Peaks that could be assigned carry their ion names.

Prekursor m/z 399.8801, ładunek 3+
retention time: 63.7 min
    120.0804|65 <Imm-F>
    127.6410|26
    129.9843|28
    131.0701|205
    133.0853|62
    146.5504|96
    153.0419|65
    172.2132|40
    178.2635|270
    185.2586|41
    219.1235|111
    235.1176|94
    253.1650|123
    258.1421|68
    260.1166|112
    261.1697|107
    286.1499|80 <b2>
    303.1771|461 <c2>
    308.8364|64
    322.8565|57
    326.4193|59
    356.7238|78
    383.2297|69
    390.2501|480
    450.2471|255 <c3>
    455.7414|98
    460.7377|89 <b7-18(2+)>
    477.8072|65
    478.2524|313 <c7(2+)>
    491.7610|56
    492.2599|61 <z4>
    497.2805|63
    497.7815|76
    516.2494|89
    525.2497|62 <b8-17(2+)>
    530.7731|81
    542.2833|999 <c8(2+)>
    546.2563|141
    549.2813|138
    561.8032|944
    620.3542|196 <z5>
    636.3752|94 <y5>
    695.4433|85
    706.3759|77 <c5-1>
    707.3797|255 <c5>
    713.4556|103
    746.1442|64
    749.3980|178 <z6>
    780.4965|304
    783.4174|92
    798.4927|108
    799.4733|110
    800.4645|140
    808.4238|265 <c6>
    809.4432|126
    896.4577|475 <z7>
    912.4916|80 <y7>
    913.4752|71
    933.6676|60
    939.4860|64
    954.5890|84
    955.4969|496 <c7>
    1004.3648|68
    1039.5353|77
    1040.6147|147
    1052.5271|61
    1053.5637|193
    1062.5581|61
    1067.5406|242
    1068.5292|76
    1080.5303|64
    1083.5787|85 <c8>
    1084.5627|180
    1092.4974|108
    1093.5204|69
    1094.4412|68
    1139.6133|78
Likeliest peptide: ERFEKTFQL
How sure: 99%
Modified residues: none
Chemical formula: C55H84N14O16
Monoisotopic mass: 1196.6190 Da
Intensity explained: 40%
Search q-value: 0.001
Protein: Mannosyl-oligosaccharide glucosidase (MOGS, Q13724)
Organism: Homo sapiens
Precursor neutral mass: 1196.618 Da
Residues the ladder does not order: E1-R2

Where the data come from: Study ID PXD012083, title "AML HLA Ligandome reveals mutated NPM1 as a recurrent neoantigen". Origin (species): Homo sapiens. The sample: clinical group: acute myeloid leukemia; extract: HLA-bound peptides (immunoprecipitation). Digestion enzyme: none used. The technique used to fragment the peptides was EThcD.